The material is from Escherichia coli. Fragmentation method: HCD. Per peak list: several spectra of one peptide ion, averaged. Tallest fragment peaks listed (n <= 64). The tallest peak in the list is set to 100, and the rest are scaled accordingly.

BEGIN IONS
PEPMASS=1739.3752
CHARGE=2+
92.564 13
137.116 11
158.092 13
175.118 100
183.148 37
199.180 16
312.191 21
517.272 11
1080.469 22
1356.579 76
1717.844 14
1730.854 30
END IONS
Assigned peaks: 175.118 y1, 1356.579 y12, 1730.854 parent-17^2, 1080.469 y10, 312.191 PIT internal, 199.180 a2, 158.092 y1-17, 517.272 y4
Top hit: LIPITSQNRIPLLQNGTFDFECGSTTNNVER, probability 0.60